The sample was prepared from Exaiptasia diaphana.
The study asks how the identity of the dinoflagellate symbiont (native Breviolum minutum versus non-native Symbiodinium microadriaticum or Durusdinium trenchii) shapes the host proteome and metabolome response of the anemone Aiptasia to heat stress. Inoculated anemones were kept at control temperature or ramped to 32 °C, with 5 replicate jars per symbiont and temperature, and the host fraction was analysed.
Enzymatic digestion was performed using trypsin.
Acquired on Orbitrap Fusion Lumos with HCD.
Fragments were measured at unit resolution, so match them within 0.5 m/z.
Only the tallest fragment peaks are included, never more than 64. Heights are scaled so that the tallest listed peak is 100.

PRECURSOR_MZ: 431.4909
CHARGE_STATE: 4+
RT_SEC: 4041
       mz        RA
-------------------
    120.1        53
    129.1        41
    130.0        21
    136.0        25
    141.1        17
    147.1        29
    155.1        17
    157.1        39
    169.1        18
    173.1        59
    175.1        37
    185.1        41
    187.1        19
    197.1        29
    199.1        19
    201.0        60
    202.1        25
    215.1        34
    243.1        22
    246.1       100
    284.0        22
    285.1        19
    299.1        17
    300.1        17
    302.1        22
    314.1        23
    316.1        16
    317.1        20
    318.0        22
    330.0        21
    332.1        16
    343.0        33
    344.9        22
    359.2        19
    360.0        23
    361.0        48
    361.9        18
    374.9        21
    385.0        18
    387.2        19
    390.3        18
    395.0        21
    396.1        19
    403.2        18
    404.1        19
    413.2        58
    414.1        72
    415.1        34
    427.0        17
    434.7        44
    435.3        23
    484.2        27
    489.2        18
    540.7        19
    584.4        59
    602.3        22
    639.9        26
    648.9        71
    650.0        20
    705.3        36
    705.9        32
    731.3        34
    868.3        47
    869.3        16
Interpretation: IAELESLVHELKDAR
Confidence: 0.99
Not ruled out: none close
Chemical formula: C75H127N21O25
Calculated mass: 1721.9312 Da
Matched intensity: 36%
Cleavages seen: 12 of 14
Measured neutral mass: 1721.934 Da
Stretches of unproven order: I1-A2, K12-D13
Assignments: y2 at 246.1; y11^2 at 648.9; y10^2 at 584.4; y9^3 or y3 at 361.0; y7 at 868.3; y7^2 at 434.7; b2 at 185.1; a2 or y1-H2O at 157.1; y1 at 175.1; y12^2 at 705.3; y6 at 731.3; y8^2 at 484.2; b3 at 314.1; y5 at 602.3; y9^2 at 540.7; y4 at 489.2; y7 13C at 869.3